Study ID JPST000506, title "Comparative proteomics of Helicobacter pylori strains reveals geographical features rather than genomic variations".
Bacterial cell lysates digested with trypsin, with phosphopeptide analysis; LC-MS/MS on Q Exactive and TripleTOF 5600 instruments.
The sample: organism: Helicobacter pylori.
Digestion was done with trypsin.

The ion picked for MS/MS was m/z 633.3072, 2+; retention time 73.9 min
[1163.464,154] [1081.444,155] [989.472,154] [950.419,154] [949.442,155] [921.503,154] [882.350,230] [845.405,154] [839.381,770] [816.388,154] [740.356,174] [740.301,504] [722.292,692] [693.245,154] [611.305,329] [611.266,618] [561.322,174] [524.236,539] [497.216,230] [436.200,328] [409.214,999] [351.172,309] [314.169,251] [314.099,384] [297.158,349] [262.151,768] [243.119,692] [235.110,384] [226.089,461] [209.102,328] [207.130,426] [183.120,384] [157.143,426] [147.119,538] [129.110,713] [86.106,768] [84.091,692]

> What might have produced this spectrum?
1. LANQVESDFDK (0.99)

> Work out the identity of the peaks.
409.214 = y3, 524.236 = y4, 611.266 = y5, 740.301 = y6, 839.381 = y7, 722.292 = y6-18, 949.442 = y8-18, 950.419 = y8-17

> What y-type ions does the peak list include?
y3, y4, y5, y6 and y7.

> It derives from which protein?
SabA N-terminal extracellular adhesion domain-containing protein (B0X69_07495, A0A4Y4WVC0, Helicobacter pylori), residues 359 to 369.

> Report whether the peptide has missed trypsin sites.
No.

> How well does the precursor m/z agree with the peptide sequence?
Theoretical m/z = 633.3040, thus error = +5.0 ppm.